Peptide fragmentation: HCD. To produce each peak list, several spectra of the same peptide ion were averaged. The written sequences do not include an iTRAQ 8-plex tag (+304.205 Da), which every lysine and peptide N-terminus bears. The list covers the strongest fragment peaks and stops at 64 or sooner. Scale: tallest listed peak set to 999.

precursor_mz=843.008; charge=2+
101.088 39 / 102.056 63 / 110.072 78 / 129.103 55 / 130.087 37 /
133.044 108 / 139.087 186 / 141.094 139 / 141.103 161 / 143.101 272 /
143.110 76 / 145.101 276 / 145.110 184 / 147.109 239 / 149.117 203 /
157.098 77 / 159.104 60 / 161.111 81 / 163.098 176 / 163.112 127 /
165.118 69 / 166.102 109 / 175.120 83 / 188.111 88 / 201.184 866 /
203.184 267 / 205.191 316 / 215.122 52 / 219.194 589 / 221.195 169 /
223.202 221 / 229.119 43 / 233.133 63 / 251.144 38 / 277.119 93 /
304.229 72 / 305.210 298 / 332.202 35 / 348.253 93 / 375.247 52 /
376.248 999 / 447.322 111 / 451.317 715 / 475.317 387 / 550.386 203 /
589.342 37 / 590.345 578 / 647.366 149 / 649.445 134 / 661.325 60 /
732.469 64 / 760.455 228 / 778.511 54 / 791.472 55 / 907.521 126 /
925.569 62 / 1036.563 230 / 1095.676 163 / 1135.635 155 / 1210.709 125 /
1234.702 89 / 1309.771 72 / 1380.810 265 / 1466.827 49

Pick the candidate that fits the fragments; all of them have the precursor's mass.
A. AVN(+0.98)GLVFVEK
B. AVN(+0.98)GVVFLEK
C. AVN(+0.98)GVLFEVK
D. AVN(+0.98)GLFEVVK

The answer is D. Matched b and y ions by option: 11 for A, 9 for B, 11 for C and 17 for D.

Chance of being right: 0.99
Peak assignments:
m/z 102.056: Imm-E
m/z 229.119: internal EV
m/z 277.119: internal FE
m/z 305.210: whole tag
m/z 348.253: a1
m/z 376.248: b1
m/z 447.322: a2
m/z 451.317: y1
m/z 475.317: b2
m/z 550.386: y2
m/z 590.345: b3
m/z 647.366: b4
m/z 649.445: y3
m/z 760.455: b5
m/z 778.511: y4
m/z 907.521: b6
m/z 925.569: y5
m/z 1036.563: b7
m/z 1095.676: y7
m/z 1135.635: b8
m/z 1210.709: y8
m/z 1234.702: b9
m/z 1309.771: y9